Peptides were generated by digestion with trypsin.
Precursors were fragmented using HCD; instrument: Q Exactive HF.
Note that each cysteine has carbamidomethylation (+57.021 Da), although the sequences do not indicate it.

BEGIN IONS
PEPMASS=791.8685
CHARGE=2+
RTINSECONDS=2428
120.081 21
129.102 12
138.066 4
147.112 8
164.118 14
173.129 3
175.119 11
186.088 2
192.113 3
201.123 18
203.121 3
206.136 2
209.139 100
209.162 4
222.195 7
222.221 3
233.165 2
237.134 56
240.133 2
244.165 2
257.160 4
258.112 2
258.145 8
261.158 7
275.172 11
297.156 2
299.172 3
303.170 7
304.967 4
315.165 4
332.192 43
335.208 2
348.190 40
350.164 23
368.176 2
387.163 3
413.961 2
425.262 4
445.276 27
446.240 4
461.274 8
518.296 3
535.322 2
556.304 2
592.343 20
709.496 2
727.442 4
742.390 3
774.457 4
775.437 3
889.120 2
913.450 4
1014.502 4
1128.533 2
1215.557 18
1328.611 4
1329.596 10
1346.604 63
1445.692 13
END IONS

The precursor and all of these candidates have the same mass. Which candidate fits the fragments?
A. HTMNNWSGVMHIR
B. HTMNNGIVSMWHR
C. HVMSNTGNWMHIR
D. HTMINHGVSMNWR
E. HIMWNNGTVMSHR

C = HVMSNTGNWMHIR.

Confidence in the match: 0.99
What each peak is:
* 175.119 = y1
* 209.139 = a2
* 237.134 = b2
* 350.164 = b3-H2O
* 368.176 = b3
* 387.163 = internal NTGN
* 425.262 = y3
* 556.304 = y4
* 742.390 = y5
* 913.450 = y7
* 1014.502 = y8
* 1128.533 = y9
* 1215.557 = y10
* 1328.611 = y11-H2O
* 1329.596 = y11-NH3
* 1346.604 = y11
* 1445.692 = y12